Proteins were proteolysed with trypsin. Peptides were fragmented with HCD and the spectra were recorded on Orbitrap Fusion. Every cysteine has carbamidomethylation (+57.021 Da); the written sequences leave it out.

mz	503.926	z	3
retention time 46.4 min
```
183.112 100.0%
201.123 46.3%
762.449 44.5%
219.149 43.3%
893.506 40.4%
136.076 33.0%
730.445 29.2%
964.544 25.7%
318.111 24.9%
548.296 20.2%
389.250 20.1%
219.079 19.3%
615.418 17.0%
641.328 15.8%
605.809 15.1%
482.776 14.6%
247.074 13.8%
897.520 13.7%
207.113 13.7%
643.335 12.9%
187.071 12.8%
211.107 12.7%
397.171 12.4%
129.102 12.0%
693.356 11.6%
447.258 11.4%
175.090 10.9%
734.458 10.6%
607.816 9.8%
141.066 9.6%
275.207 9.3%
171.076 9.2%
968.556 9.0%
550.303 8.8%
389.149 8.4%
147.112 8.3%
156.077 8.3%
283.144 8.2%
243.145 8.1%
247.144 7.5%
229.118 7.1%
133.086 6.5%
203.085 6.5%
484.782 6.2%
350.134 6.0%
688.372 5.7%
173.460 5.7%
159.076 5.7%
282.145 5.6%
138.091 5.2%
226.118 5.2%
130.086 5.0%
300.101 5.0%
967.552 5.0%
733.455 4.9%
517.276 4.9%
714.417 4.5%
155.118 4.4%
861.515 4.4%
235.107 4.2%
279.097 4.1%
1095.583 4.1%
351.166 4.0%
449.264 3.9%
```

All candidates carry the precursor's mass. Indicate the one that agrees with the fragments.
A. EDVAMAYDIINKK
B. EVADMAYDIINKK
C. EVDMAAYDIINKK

Choose B, EVADMAYDIINKK.

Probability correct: 99%
Ions assigned: y1 at 147.11 | y2 at 275.21 | y3 at 389.25 | y5 at 615.42 | y6 at 730.45 | y7 at 893.51 | y7++ at 447.26 | y8 at 964.54 | y8++ at 482.78 | y9 at 1095.58 | y9++ at 548.30 | y10++ at 605.81 | y11++ at 641.33 | b2 at 229.12 | y1-H2O at 129.10 | y1-NH3 at 130.09 | b2-H2O at 211.11 | b3-H2O at 282.15 | b4-H2O at 397.17 | a2 at 201.12 | int ADM at 318.11 | int AYD at 350.13 | int ADMA at 389.15 | immonium Y at 136.08